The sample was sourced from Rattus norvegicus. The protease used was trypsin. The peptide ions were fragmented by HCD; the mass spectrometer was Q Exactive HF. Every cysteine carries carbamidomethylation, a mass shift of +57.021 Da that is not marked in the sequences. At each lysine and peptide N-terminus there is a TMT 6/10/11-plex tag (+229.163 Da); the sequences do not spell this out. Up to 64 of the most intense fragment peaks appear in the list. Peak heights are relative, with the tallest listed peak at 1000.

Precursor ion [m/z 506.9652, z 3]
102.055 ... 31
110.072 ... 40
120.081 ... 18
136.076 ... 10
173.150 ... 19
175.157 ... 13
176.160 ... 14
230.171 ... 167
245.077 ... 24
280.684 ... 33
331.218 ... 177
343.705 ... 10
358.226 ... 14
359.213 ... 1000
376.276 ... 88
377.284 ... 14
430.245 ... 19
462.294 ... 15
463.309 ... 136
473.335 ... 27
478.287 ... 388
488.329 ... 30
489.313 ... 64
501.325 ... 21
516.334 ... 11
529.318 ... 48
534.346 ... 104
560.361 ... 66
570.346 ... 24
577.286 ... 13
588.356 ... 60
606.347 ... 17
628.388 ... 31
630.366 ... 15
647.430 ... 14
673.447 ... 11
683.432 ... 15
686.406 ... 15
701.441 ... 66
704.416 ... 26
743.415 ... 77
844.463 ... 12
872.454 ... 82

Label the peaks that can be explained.
376.28,y1
463.31,y2
534.35,y3
647.43,y4
529.32,b3
628.39,b4
743.42,b5
872.45,b6
516.33,y3-H2O
501.33,a3
844.46,a6
102.06,immonium E
230.17,intact tag

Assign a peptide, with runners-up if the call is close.
AEVVDEIASK
Match confidence: near certain, 98%
Another precursor seems to contribute: VTASLLGSPSK [z=3] - y3 560.36, b4 588.36, b5 701.44, y5 704.42